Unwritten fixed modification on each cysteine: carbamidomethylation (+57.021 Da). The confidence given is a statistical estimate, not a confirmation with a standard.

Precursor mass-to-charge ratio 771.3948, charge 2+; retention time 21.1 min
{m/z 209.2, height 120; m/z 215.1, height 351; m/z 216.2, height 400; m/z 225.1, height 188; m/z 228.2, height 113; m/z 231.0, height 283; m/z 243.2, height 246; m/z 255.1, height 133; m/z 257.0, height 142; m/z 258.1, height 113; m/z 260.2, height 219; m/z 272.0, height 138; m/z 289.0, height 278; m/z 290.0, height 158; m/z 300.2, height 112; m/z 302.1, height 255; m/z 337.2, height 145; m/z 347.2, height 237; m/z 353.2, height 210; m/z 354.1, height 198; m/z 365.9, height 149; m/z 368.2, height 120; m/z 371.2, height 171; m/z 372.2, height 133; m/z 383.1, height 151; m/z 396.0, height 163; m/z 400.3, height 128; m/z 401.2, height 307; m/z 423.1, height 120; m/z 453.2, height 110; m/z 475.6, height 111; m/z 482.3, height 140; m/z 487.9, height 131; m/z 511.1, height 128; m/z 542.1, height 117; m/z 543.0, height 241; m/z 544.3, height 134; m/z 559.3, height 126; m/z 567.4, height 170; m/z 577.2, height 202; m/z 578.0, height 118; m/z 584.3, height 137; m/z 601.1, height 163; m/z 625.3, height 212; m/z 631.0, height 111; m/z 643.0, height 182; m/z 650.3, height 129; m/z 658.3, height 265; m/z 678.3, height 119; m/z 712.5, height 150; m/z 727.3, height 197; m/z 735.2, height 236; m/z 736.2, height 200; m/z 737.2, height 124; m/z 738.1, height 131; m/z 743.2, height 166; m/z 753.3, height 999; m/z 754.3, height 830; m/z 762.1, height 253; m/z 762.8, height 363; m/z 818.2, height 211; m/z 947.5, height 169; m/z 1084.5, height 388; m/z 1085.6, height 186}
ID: ELSKHEEINDSLK
Match confidence: 0.99
Modified residues: none | Molecular formula: C65H108N18O25 | Calculated monoisotopic mass: 1540.7733 Da | Mass error: +1.1 ppm | Intensity explained: 27% | Stretches of unproven order: E1-L2, S3-K4, E7-D10, L12-K13
Peak labels:
260.2 y2
347.2 y3
818.2 y7
947.5 y8
1084.5 y9
543.0 y9^2
650.3 y11^2
225.1 b2-H2O
577.2 b5-H2O
215.1 a2
302.1 a3
567.4 a5
243.2 b2 or y2-NH3
762.8 precursor-H2O^2
1085.6 y9 13C

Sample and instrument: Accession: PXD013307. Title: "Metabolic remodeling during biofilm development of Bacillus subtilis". The material is from Bacillus subtilis subsp. subtilis NCIB 3610 = ATCC 6051 = DSM 10. Sample conditions: strain: NCIB 3610; material: pellicle biofilm cells; time: 32 h. For digestion, trypsin was used. The experiment used HCD for fragmentation. Fragment tolerance: 0.5 m/z.